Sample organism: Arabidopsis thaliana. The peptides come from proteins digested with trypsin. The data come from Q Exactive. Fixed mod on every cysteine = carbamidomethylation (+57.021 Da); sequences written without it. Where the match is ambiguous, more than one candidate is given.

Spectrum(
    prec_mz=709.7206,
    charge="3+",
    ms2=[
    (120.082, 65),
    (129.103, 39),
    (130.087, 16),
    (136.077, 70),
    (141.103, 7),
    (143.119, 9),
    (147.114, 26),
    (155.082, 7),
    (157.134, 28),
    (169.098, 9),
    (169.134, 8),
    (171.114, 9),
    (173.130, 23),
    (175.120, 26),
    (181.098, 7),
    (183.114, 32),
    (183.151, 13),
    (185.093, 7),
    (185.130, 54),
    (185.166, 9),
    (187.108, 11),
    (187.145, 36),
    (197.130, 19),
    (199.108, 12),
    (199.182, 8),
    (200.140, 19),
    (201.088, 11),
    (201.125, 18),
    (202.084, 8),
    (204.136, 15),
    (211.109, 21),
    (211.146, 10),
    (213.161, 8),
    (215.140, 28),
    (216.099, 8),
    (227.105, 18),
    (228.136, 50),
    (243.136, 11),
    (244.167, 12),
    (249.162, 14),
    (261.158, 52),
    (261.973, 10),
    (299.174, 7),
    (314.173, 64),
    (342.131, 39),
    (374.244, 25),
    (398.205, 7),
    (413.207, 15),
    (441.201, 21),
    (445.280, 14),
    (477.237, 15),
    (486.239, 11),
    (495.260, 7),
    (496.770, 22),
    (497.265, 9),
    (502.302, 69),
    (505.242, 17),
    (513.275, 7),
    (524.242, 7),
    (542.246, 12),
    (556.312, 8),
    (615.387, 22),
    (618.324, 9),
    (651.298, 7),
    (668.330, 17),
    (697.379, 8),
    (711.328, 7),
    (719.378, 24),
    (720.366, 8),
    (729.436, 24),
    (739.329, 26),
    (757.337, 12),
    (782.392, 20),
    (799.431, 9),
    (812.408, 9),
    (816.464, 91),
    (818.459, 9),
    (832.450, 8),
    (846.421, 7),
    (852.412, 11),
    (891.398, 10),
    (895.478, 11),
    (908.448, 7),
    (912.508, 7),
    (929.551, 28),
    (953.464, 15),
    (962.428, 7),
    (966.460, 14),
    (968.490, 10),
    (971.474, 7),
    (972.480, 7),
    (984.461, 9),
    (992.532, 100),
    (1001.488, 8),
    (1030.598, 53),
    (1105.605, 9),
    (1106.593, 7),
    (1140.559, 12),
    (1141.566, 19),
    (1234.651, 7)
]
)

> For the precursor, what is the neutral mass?
A neutral mass of 2126.140 Da follows from (m/z − 1.00728) × 3.

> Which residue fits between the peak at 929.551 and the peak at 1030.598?
The residue mass of threonine (T) is 101.048, which matches the gap of 101.047.

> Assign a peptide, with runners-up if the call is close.
1. LNPEDVTGGTITLSNIGAIGGK (high)

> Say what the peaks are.
147.114 = y1, 204.136 = y2, 261.158 = y3, 374.244 = y4, 445.280 = y5, 502.302 = y6, 615.387 = y7, 729.436 = y8, 816.464 = y9, 929.551 = y10, 1030.598 = y11, 228.136 = b2, 668.330 = b6, 129.103 = y1-H2O, 130.087 = y1-NH3, 187.108 = y2-NH3, 799.431 = y9-NH3, 211.109 = b2-NH3, 651.298 = b6-NH3, 966.460 = b10-H2O, 200.140 = a2, 216.099 = int. TGG, 299.174 = int. GAIG, 342.131 = int. PED, 441.201 = int. PEDV, 542.246 = int. PEDVT

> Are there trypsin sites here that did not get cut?
The peptide contains none.

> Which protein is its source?
Lipoamide acyltransferase component of branched-chain alpha-keto acid dehydrogenase complex, mitochondrial (BCE2, Q9M7Z1), residues 387 to 408; the same sequence is also encoded elsewhere (other genes: 2).